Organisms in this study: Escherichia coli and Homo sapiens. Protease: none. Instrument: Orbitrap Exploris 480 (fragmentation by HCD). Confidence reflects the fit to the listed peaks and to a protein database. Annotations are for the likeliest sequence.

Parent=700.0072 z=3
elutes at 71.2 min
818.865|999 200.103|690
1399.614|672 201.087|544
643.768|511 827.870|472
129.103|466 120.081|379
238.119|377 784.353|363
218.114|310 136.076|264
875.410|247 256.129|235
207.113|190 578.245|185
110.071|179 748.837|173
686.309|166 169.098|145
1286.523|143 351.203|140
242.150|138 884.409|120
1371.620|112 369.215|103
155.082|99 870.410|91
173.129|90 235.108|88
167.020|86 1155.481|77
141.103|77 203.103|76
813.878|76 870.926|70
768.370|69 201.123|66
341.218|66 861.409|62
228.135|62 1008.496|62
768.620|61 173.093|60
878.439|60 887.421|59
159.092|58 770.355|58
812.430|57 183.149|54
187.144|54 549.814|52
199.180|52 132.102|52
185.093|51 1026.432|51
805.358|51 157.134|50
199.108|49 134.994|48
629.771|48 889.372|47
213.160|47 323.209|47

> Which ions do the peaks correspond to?
m/z 218.11: y_2 +QA
m/z 235.11: b_2 +SF
m/z 889.37: b_7
m/z 1026.43: b_8 +H
m/z 1155.48: b_9 +E
m/z 578.25: b_9^2+
m/z 1286.52: b_10 +M
m/z 643.77: b_10^2+
m/z 1399.61: b_11 +L
m/z 748.84: b_12^2+ +P
m/z 784.35: b_13^2+ +A
m/z 827.87: b_14^2+ +S
m/z 884.41: b_15^2+ +L
m/z 200.10: y_2-H2O
m/z 201.09: y_2-NH3
m/z 818.87: b_14-H2O^2+
m/z 875.41: b_15-H2O^2+
m/z 207.11: a_2
m/z 1371.62: a_11
m/z 141.10: internal PA-CO
m/z 169.10: internal PA
m/z 173.13: internal SL-CO
m/z 201.12: internal SL
m/z 238.12: internal PAS-H2O
m/z 242.15: internal IQ
m/z 256.13: internal PAS
m/z 369.22: internal LPAS
m/z 110.07: imm H
m/z 120.08: imm F
m/z 136.08: imm Y

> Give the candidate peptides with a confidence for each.
SFYDGYRHEMLPASLIQA (confident, 99%)

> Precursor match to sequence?
The calculated m/z is 700.0069, so the error is +0.4 ppm.

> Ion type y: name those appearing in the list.
y2.

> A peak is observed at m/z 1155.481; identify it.
m/z 1155.481 is labelled b_9, which refers to the first 9 residues (SFYDGYRHE), charge 1+.